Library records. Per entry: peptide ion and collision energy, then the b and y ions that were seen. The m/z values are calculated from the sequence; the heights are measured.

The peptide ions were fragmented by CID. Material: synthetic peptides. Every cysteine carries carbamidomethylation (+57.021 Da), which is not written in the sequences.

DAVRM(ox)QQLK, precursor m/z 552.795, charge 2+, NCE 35
187.071	35	b2
221.624	2	b4^2+
260.197	121	y2
286.140	21	b3
295.142	5	b5^2+
332.178	2	y5^2+
359.171	57	b6^2+
388.255	28	y3
410.229	37	y6^2+
423.200	229	b7^2+
442.241	88	b4
459.763	54	y7^2+
479.742	129	b8^2+
495.282	999	y8^2+
516.314	27	y4
589.276	27	b5
663.349	45	y5
717.335	85	b6
819.451	49	y6
845.393	332	b7
918.519	11	y7
958.477	373	b8

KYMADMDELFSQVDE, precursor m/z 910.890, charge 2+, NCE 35
263.087	25	y2
292.166	11	b2
362.156	105	y3
423.206	33	b3
428.172	3	b7^2+
490.214	56	y4
494.243	61	b4
549.236	7	b9^2+
577.246	346	y5
609.270	115	b5
622.770	24	b10^2+
666.286	37	b11^2+
724.315	308	y6
730.315	174	b12^2+
740.311	154	b6
779.849	618	b13^2+
837.363	646	b14^2+
837.399	646	y7
855.338	155	b7
966.441	90	y8
984.380	274	b8
1081.468	57	y9
1097.464	644	b9
1212.509	66	y10
1244.533	999	b10
1327.536	51	y11
1331.565	218	b11
1398.573	57	y12
1459.623	296	b12
1529.613	32	y13
1558.692	128	b13
1673.719	6	b14
1692.677	1	y14

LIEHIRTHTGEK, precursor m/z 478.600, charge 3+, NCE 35
147.113	9	y1
227.175	55	b2
276.155	1	y2
286.145	1	y5^2+
333.177	6	y3
336.669	1	y6^2+
356.218	6	b3
381.735	12	b6^2+
414.720	34	y7^2+
432.259	7	b7^2+
434.225	21	y4
471.262	63	y8^2+
493.277	10	b4
500.788	8	b8^2+
539.791	128	y9^2+
551.312	5	b9^2+
571.283	10	y5
579.823	5	b10^2+
604.313	999	y10^2+
606.361	17	b5
644.344	153	b11^2+
660.855	204	y11^2+
672.331	10	y6
762.462	1	b6
828.432	4	y7
863.510	1	b7
941.516	5	y8
1000.569	1	b8

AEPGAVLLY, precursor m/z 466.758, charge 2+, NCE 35
182.081	75	y1
201.087	11	b2
295.165	26	y2
298.140	2	b3
355.161	4	b4
408.249	435	y3
426.198	62	b5
507.318	119	y4
525.267	999	b6
578.355	16	y5
635.376	3	y6
638.351	40	b7
732.429	37	y7
751.435	196	b8

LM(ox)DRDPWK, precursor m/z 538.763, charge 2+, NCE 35
261.127	5	b2
273.140	1	y4^2+
324.145	4	b5^2+
333.192	25	y2
351.190	5	y5^2+
376.154	29	b3
430.245	803	y3
465.711	16	b7^2+
482.221	8	y7^2+
532.255	4	b4
545.272	2	y4
647.282	999	b5
701.373	41	y5
744.334	7	b6
816.400	10	y6
930.414	82	b7
963.435	1	y7

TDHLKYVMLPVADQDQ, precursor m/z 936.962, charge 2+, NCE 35
262.103	1	y2
354.141	23	b3
390.162	26	y3
467.225	36	b4
505.189	28	y4
551.292	1	b9^2+
576.226	64	y5
595.320	17	b5
599.818	4	b10^2+
649.352	8	b11^2+
675.294	15	y6
684.871	20	b12^2+
742.384	24	b13^2+
758.383	31	b6
760.395	7	y13^2+
772.347	999	y7
806.414	75	b14^2+
828.924	202	y14^2+
857.452	141	b7
863.927	289	b15^2+
885.431	262	y8
886.438	116	y15^2+
988.492	212	b8
1016.472	99	y9
1101.576	929	b9
1115.540	29	y10
1198.629	12	b10
1278.604	29	y11
1297.697	124	b11
1368.734	60	b12
1406.698	30	y12
1483.761	61	b13
1519.782	15	y13
1611.820	5	b14
1656.841	1	y14
1726.847	2	b15
1771.868	1	y15

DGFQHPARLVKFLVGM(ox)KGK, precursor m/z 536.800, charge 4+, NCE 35
160.426	1	y4^3+
173.056	30	b2
179.434	5	y5^3+
204.134	24	y2
212.456	8	y6^3+
240.136	10	y4^2+
250.151	7	y7^3+
268.647	26	y5^2+
293.124	20	b5^2+
299.174	6	y8^3+
318.181	54	y6^2+
320.124	105	b3
332.229	32	y3
341.510	15	b9^3+
374.533	75	b10^3+
374.723	75	y7^2+
377.169	9	b7^2+
417.232	44	b11^3+
448.183	167	b4
448.257	167	y8^2+
455.220	81	b8^2+
464.623	47	y12^3+
466.254	83	b12^3+
479.265	202	y4
488.302	197	y13^3+
503.949	999	b13^3+
511.762	368	b9^2+
512.305	368	y9^2+
536.972	2	b14^3+
561.296	160	b10^2+
561.839	160	y10^2+
566.340	781	y15^3+
585.242	228	b5
609.026	711	y16^3+
618.381	161	y11^2+
625.344	187	b11^2+
635.354	329	y6
647.689	134	b17^3+
658.049	589	y17^3+
677.056	130	y18^3+
682.294	85	b6
696.431	62	y12^2+
698.878	186	b12^2+
748.439	150	y7
753.331	36	b7
755.420	131	b13^2+
780.476	149	y14^2+
804.954	38	b14^2+
833.465	5	b15^2+
849.006	26	y15^2+
895.507	27	y8
906.983	37	b16^2+
909.433	13	b8
971.030	1	b17^2+
986.569	5	y17^2+
999.541	1	b18^2+
1022.517	8	b9
1023.602	10	y9
1121.585	19	b10
1122.670	11	y10
1235.754	2	y11
1391.856	1	y12

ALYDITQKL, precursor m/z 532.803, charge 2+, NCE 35
185.128	209	b2
245.155	14	y4^2+
260.197	148	y2
348.192	151	b3
359.211	38	y6^2+
388.255	93	y3
440.742	731	y7^2+
463.219	151	b4
467.256	450	b8^2+
489.303	435	y4
497.284	96	y8^2+
576.303	528	b5
602.387	138	y5
677.350	112	b6
717.414	467	y6
805.409	338	b7
880.477	999	y7
933.504	425	b8
993.562	5	y8